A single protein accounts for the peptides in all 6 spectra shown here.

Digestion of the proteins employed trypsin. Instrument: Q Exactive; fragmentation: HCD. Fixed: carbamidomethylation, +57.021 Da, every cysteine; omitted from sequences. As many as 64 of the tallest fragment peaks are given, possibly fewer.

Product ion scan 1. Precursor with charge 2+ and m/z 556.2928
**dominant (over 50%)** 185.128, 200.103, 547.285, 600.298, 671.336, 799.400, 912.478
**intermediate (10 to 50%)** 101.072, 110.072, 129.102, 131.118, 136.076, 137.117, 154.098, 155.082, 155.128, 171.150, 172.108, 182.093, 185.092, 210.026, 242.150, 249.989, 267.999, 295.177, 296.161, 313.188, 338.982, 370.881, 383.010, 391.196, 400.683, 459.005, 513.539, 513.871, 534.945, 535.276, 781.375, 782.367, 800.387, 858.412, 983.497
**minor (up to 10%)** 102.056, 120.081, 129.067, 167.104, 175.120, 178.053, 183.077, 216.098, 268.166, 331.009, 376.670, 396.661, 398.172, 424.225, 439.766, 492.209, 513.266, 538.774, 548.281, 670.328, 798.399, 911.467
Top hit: QALQASQAER[Label:13C(6)15N(4)] (very strong, 99%)
Assignments:
y1	185.128
y4	513.266
y5	600.298
y6	671.336
y7	799.400
y8	912.478
b2	200.103
b3	313.188
y7-NH3	782.367
y7-H2O++	391.196
b2-H2O	182.093
b2-NH3	183.077
b3-H2O	295.177
b3-NH3	296.161
a1	101.072
a2	172.108
precursor-H2O++	547.285
internal-SQ	216.098
internal-LQ	242.150
immonium E	102.056

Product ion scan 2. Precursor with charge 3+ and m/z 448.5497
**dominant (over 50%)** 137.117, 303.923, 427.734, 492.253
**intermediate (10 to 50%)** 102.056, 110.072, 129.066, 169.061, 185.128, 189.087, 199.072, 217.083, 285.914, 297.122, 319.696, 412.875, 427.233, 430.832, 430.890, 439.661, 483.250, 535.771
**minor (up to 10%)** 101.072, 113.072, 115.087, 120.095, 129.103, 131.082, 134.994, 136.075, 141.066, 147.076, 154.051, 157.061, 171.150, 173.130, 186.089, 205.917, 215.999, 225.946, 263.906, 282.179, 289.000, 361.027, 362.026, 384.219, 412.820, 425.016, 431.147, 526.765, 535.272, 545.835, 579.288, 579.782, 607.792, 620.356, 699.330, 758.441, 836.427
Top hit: EGSSESETSVR[Label:13C(6)15N(4)]R[Label:13C(6)15N(4)] (very strong, 99%)
Assignments:
y1	185.128
y5++	319.696
y6++	384.219
y7++	427.734
y8++	492.253
y9++	535.771
y10++	579.288
y11++	607.792
y8-H2O++	483.250
y9-H2O++	526.765
b2-H2O	169.061
a1	102.056

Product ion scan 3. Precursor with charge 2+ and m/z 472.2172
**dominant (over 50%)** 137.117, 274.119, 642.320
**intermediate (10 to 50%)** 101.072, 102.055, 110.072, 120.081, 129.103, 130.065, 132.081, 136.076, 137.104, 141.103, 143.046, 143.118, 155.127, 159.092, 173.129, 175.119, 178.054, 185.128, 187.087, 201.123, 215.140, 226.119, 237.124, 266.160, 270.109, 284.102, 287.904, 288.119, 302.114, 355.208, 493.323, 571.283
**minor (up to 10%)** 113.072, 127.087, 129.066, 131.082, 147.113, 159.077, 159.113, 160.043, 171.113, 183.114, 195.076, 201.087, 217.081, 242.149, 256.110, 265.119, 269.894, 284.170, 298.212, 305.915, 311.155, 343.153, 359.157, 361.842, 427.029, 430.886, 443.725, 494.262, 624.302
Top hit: DWASEAEK[Label:13C(6)15N(2)] (very strong, 99%)
Assignments:
y1	155.127
y2	284.170
y3	355.208
y5	571.283
y6	642.320
b2	302.114
y1-H2O	137.117
y2-H2O	266.160
y6-H2O	624.302
b2-H2O	284.102
a2	274.119
internal-ASE-H2O	270.109
internal-ASE	288.119
internal-ASEA	359.157
immonium E	102.055
immonium W	159.092

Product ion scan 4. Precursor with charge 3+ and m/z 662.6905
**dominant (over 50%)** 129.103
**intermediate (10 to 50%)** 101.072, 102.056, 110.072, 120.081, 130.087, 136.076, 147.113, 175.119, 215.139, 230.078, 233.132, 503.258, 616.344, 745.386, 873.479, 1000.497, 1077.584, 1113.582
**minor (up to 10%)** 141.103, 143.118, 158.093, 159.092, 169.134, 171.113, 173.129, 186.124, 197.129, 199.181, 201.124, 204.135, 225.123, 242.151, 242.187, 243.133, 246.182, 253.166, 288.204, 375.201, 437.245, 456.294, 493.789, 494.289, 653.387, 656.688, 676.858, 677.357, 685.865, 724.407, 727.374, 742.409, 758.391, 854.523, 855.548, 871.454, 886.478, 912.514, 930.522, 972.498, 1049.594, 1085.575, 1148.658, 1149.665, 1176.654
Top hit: ELLRTQ[Deamidated]EELKELQAER (strong, 95%)
Assignments:
y1	175.119
y3	375.201
y4	503.258
y5	616.344
y6	745.386
y7	873.479
y7++	437.245
y8++	493.789
b2	243.133
b6	742.409
b7	871.454
b8	1000.497
b9	1113.582
b11++	685.865
y1-NH3	158.093
y6-H2O	727.374
b2-H2O	225.123
b6-H2O	724.407
b11-H2O++	676.858
b11-NH3++	677.357
a1	102.056
a2	215.139
a8	972.498
precursor-H2O+++	656.688
immonium Q	101.072

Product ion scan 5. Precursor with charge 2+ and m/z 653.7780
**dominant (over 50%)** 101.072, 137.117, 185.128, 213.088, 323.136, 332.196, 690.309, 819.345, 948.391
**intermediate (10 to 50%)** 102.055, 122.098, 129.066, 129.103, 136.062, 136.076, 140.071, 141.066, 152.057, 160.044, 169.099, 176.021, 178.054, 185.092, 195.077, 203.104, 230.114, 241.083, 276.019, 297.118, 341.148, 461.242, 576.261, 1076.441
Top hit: ETQEENDEFR[Label:13C(6)15N(4)] (very strong, 99%)
Assignments:
y1	185.128
y2	332.196
y3	461.242
y4	576.261
y5	690.309
y6	819.345
y7	948.391
y8	1076.441
b2-H2O	213.088
b3-H2O	341.148
a1	102.055
a2	203.104
internal-TQ	230.114
immonium Q	101.072

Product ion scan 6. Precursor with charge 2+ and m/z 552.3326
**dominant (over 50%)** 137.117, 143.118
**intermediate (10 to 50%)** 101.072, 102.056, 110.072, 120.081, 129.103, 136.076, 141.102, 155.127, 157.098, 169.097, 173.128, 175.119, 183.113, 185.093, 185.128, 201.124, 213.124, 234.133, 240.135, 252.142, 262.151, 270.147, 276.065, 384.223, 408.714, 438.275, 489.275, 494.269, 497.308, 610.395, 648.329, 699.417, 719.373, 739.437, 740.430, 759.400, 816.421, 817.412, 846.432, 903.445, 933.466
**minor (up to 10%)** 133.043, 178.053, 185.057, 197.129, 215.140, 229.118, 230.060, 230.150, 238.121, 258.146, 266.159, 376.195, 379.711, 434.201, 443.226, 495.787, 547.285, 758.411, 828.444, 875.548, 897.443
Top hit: LDK[Label:13C(6)15N(2)]ELLAQR[Label:13C(6)15N(4)] (very strong, 99%)
Assignments:
y1	185.128
y3	384.223
y4	497.308
y5	610.395
y6	739.437
y7	875.548
y7++	438.275
y8++	495.787
b2	229.118
b4	494.269
a2	201.124
immonium Q	101.072
immonium E	102.056

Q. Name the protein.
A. Cingulin (CGN, Q9P2M7, Homo sapiens).

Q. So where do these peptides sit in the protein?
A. EGSSESETSVRR (324-335), ELLRTQEELKELQAER (633-648), ETQEENDEFR (727-736), DWASEAEK (896-903), QALQASQAER (920-929), LDKELLAQR (934-942).

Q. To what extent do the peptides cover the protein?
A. They account for 65 of the protein's 1203 residues (5%).